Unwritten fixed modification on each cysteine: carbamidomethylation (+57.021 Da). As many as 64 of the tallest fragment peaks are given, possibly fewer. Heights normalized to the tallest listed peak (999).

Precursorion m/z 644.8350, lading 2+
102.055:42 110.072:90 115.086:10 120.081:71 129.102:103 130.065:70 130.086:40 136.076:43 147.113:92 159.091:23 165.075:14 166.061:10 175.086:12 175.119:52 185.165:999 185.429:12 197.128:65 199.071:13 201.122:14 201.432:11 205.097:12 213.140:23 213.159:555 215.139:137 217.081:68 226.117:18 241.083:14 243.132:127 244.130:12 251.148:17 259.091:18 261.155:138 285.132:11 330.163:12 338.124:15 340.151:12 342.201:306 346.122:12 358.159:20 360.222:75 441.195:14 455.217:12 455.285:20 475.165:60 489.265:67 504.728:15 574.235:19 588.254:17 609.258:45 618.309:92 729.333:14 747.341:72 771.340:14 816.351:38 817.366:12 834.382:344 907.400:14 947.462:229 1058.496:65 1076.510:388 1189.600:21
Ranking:
1) VIEISEEEVNK (99%)
Molecular formula: C55H93N13O22
Theoretical neutral mass: 1287.6558 Da
Cleavages seen: 9 of 10
Neutral mass: 1287.655 Da
Residues whose order the peaks leave open: S5-E6
Assigned peaks:
mz,ion
147.113,y1
261.155,y2
360.222,y3
489.265,y4
618.309,y5
834.382,y7
947.462,y8
1076.510,y9
1189.600,y10
213.159,b2
342.201,b3
455.285,b4
129.102,y1-H2O
130.086,y1-NH3
244.130,y2-NH3
729.333,y6-H2O
1058.496,y9-H2O
185.165,a2
199.071,int SE-H2O
201.122,int IS
215.139,int IE-CO
217.081,int SE
241.083,int EE-H2O
243.132,int IE
259.091,int EE
330.163,int EIS
340.151,int EEV-H2O
346.122,int SEE
358.159,int EEV
475.165,int SEEE
102.055,imm(E)

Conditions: Sampled organism(s): Homo sapiens. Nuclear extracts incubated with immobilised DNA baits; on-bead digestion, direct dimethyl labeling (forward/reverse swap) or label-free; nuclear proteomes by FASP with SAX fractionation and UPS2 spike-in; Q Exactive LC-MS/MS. Sample conditions: strain: K562; treatment: none (nuclear proteome); extract: nuclear extract, FASP digest; method: label-free, SAX fractionation; fraction: SAX pH 4. Note that fragmentation was by HCD.